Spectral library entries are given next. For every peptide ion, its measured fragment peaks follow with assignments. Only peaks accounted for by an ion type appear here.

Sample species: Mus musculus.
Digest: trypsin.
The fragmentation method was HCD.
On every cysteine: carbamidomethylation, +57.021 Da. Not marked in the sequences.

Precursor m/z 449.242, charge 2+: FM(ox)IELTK
102.056 35 immonium E
104.053 14 immonium M
120.081 999 immonium F
129.103 232 y1-18
130.087 124 y1-17
147.113 148 y1
230.150 46 y2-18
231.113 80 b2-64
248.161 127 y2
295.112 120 b2
343.235 13 y3-18
356.219 25 int IEL
361.245 84 y3
390.170 14 int M(ox)IE
408.196 14 b3
417.242 158 prec-64^2+
472.277 24 y4-18
473.241 11 b4-64
490.288 95 y4
537.240 15 b4
586.324 15 b5-64
603.373 272 y5
686.410 104 y6-64
687.373 11 b6-64
750.409 110 y6
Conf.: 99%

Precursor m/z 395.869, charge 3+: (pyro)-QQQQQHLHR
101.072 386 immonium Q
110.072 484 immonium H
112.087 114 immonium R-17
157.109 31 y1-18
158.093 68 y1-17
175.119 999 y1
212.103 405 a2
222.088 95 b2-18
223.072 164 b2-17
240.098 831 b2
251.151 52 int HL
257.125 125 int QQ
266.125 61 int QH
281.664 392 y4^2+
294.167 72 y2-18
295.152 46 y2-17
312.178 730 y2
337.180 244 y5-17^2+
345.695 44 y5^2+
351.130 288 b3-17
368.157 229 b3
401.208 517 y6-17^2+
409.723 66 y6^2+
425.262 683 y3
465.238 598 y7-17^2+
529.269 89 y8-17^2+
562.322 441 y4
673.353 37 y5-17
690.380 106 y5
Conf.: 99%

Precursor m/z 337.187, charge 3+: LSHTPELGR
102.056 143 immonium E
110.072 468 immonium H
112.087 94 immonium R-17
158.093 120 y1-17
175.119 537 y1
183.113 36 b2-18
201.124 42 b2
215.114 134 y2-17
232.141 574 y2
286.164 130 y5^2+
308.135 110 int SHT-18
326.146 383 int SHT
345.225 766 y3
396.212 203 y7-18^2+
405.217 37 y7^2+
411.236 36 a4
421.220 29 b4-18
439.231 166 b4
439.727 407 y8-18^2+
448.733 97 y8^2+
456.257 284 y4-18
474.267 180 y4
571.321 999 y5
647.316 41 b6-18
654.358 160 y6-18
665.325 45 b6
672.369 497 y6
Conf.: 99%

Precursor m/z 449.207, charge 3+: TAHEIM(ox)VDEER
102.055 87 immonium E
110.072 999 immonium H
145.097 122 a2
158.093 91 y1-17
173.093 26 b2
175.119 450 y1
304.162 238 y2
341.155 69 b6-18^2+
350.160 24 b6^2+
415.195 54 y3-18
427.872 61 prec-64^3+
433.205 196 y3
439.194 146 b4
534.267 75 b5-18
548.232 478 y4
552.278 351 b5
647.301 333 y5
699.314 136 b6
Conf.: 99%

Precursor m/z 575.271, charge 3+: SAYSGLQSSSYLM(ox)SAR
101.072 145 immonium Q
112.088 18 immonium R-17
131.082 446 a2
136.076 999 immonium Y
143.118 41 int GL-28
159.077 327 b2
171.113 49 int GL
175.119 170 y1
198.088 22 int QS-18
214.155 18 int LQ-28
216.098 16 int QS
223.108 144 int YS-28
242.150 50 int LQ
246.156 23 y2
251.103 92 int YS
258.145 65 int SGL
290.114 68 int YSG-18
297.157 67 y5^2+
299.172 49 int GLQ
308.124 57 int YSG
322.140 51 b3
333.188 138 y3
378.690 47 y6^2+
386.204 42 int SGLQ
409.172 18 b4
416.226 190 y4-64
421.208 41 int YSGL
448.184 64 b5-18
466.195 17 b5
480.224 306 y4
529.310 180 y5-64
551.284 33 a6
561.268 47 b6-18
564.262 60 y10-18^2+
579.279 71 b6
593.308 361 y5
692.373 148 y6-64
707.338 21 b7
756.372 191 y6
779.405 185 y7-64
843.404 228 y7
866.438 96 y8-64
930.437 107 y8
953.471 158 y9-64
1017.469 191 y9
1081.527 45 y10-64
1145.527 41 y10
Conf.: 99%